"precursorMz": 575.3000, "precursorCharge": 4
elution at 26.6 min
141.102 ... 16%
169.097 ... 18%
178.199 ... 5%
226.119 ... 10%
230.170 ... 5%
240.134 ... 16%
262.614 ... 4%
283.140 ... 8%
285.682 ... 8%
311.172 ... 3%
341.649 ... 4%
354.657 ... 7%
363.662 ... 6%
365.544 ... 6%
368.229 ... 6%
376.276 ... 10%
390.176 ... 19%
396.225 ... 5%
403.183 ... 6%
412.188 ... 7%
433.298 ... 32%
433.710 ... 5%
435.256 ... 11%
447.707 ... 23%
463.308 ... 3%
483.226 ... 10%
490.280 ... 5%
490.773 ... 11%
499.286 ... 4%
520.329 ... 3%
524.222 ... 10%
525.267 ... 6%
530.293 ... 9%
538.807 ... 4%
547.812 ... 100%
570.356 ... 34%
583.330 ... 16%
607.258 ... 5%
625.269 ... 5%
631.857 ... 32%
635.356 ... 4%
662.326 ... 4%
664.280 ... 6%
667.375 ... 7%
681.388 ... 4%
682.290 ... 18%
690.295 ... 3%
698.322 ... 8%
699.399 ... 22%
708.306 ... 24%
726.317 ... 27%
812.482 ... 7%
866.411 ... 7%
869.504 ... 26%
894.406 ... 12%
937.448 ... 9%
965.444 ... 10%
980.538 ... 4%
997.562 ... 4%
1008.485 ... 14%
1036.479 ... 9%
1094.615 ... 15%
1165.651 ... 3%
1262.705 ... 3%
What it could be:
1. HRDDTTPAAAPAPQGLEHGK(tmt) | near certain
Precursor error: -0.3 ppm
Matched intensity: 89%
Backbone bonds with an ion: 16 of 19
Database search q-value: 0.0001
Source protein: FAD-linked sulfhydryl oxidase ALR (Gfer, P56213)
Residues: 42-61
Residues the ladder does not order: H1-D4
Peak annotations:
y1	376.276
y2	433.298
y3	570.356
y3^2	285.682
y4	699.399
y5	812.482
y6	869.504
y6^2	435.256
y7	997.562
y7^2	499.286
y8	1094.615
y8^2	547.812
y8^3	365.544
y9	1165.651
y9^2	583.330
y10	1262.705
y10^2	631.857
y11^2	667.375
b4	524.222
b4^2	262.614
b5	625.269
b6	726.317
b6^2	363.662
b7^2	412.188
b8	894.406
b8^2	447.707
b9	965.444
b9^2	483.226
b10	1036.479
y4-H2O	681.388
y7-NH3	980.538
y7-H2O^2	490.280
y7-NH3^2	490.773
y8-H2O^2	538.807
b5-H2O	607.258
b6-H2O	708.306
b6-H2O^2	354.657
b7-H2O^2	403.183
a6	698.322
a8	866.411
a9	937.448
a10	1008.485
internal-PA-CO	141.102
internal-PA	169.097
internal-PQ	226.119
internal-PAA	240.134
internal-PQG	283.140
internal-PAAA	311.172
internal-PQGL	396.225
internal-PQGLE	525.267
internal-PQGLEH	662.326
tag ion	230.170

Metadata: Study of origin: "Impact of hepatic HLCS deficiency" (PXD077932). Species: Mus musculus. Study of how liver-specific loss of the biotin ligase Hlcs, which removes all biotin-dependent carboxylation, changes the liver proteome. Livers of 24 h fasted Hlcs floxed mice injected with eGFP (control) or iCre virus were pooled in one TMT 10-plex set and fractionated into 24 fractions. Sample conditions: run type: fraction series; material: liver; genotype: Hlcs floxed; time: 24 h fasted; tmt mix: eGFP-injected control and iCre-injected Hlcs liver knockout; fraction: 6. Proteins were digested with trypsin. MS instrument: Orbitrap Fusion Lumos | fragmentation: HCD.